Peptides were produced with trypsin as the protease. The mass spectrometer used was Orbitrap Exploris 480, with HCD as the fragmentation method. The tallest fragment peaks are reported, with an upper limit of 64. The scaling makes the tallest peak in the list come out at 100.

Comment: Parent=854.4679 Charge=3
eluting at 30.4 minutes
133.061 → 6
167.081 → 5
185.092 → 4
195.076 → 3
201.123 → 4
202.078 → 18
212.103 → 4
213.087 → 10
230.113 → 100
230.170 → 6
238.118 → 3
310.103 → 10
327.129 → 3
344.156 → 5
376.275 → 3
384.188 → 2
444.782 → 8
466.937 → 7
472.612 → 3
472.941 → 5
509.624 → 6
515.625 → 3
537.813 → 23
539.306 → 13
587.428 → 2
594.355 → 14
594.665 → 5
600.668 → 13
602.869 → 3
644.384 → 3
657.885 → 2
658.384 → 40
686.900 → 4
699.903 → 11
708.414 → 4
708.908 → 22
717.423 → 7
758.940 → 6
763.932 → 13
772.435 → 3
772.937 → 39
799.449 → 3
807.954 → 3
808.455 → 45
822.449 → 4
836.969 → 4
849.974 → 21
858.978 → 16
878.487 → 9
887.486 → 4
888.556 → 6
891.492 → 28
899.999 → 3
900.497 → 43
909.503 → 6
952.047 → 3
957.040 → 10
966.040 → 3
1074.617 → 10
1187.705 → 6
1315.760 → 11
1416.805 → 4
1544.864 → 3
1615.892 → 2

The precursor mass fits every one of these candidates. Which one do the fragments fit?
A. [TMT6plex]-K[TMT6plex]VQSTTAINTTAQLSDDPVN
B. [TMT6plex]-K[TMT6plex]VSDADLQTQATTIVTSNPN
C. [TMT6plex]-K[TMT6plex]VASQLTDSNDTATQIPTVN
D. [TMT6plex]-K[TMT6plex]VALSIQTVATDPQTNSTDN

B
Matched b and y fragment ions: 2 for A, 21 for B, 3 for C and 2 for D.

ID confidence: high
Assignments:
| m/z | ion |
|---|---|
| 133.061 | y1 |
| 230.113 | y2 |
| 344.156 | y3 |
| 587.428 | b1 |
| 888.556 | b4 |
| 444.782 | b4(2+) |
| 1074.617 | b6 |
| 537.813 | b6(2+) |
| 1187.705 | b7 |
| 594.355 | b7(2+) |
| 1315.760 | b8 |
| 658.384 | b8(2+) |
| 1416.805 | b9 |
| 708.908 | b9(2+) |
| 1544.864 | b10 |
| 772.937 | b10(2+) |
| 1615.892 | b11 |
| 808.455 | b11(2+) |
| 858.978 | b12(2+) |
| 909.503 | b13(2+) |
| 966.040 | b14(2+) |
| 212.103 | y2-18 |
| 213.087 | y2-17 |
| 327.129 | y3-17 |
| 699.903 | b9-18(2+) |
| 763.932 | b10-18(2+) |
| 799.449 | b11-18(2+) |
| 849.974 | b12-18(2+) |
| 900.497 | b13-18(2+) |
| 957.040 | b14-18(2+) |
| 201.123 | internal VT |
| 230.170 | tag ion |